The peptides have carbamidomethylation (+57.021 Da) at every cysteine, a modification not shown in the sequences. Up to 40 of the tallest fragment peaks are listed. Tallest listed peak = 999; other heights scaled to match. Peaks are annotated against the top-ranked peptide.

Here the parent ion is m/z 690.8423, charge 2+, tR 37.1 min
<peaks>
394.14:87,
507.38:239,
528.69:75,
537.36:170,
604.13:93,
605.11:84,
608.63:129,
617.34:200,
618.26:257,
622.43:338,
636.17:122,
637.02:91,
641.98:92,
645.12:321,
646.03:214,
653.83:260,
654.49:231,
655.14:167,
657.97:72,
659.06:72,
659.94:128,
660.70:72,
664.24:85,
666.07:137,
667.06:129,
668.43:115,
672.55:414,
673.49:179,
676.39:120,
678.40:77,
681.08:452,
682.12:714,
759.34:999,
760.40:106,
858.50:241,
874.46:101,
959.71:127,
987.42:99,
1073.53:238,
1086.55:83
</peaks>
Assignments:
m/z 507.38: y4
m/z 622.43: y5 +D
m/z 858.50: y7 +VH
m/z 959.71: y8 +T
m/z 1073.53: y9 +N
m/z 537.36: y9++
m/z 617.34: y10++ +C
m/z 874.46: b7
m/z 987.42: b8 +I
m/z 1086.55: b9 +V
m/z 394.14: a3 or y3
m/z 759.34: y6 or b6
m/z 682.12: prec-H2O++
Proposed peptide: FCNTVHDIVNR[Label:13C(6)]
Probability correct: 99%
Modifications: a heavy SILAC label on R11 | Elemental formula: C52[13C]6H91N19O18S | Monoisotopic mass: 1379.6711 Da | Precursor mass error: -0.8 ppm | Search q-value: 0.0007 | Neutral mass: 1379.670 Da

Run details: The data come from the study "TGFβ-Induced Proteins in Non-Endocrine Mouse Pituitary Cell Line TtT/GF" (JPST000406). Sample from Mus musculus. The digestion used trypsin. Instrument = LTQ Orbitrap. Low-resolution MS/MS; allow 0.5 m/z on fragment masses.